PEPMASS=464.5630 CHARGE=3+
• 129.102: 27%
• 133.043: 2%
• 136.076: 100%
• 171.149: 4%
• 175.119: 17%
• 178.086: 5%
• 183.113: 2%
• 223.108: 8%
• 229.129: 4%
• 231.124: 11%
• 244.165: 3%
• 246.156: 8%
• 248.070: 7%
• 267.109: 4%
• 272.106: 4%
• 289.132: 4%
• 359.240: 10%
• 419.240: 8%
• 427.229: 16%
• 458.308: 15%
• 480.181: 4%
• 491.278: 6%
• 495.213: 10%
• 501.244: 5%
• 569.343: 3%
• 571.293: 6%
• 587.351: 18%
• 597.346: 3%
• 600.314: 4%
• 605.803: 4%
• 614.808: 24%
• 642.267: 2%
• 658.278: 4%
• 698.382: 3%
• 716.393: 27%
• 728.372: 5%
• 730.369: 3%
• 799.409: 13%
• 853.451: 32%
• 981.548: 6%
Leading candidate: YSC[Carbamidomethyl]KHEEVIAR
P(correct): 99%
Other candidates: none
PTMs: carbamidomethylation on C3
Theoretical neutral mass: 1390.6663 Da
Precursor mass error: +0.6 ppm
Intensity explained: 74%
Backbone bonds with an ion: 10 of 10
Observed mass: 1390.667 Da
Order taken from the database: none
Fragment assignments: 133.04 is imm C(cam), 136.08 is imm Y, 175.12 is y1, 223.11 is a2, 229.13 is y2-NH3, 246.16 is y2, 248.07 is internal-SC[Carbamidomethyl], 267.11 is internal-HE, 289.13 is internal-C[Carbamidomethyl]K, 359.24 is y3, 427.23 is y7 2+, 458.31 is y4, 491.28 is y8 2+, 569.34 is y5-H2O, 571.29 is y9 2+, 587.35 is y5, 605.80 is y10-H2O 2+, 614.81 is y10 2+, 658.28 is b5-H2O, 698.38 is y6-H2O, 716.39 is y6, 853.45 is y7, 981.55 is y8

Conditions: Source organism: Homo sapiens. Conditions of this sample: clinical group: histologically normal; time: fetal; material: ovary; extract: basic reversed-phase peptide fractionation; method: basic reversed-phase fractionation, LTQ Orbitrap Elite; fraction: 22. Protease for the digest: trypsin. Ion dissociation was performed by HCD.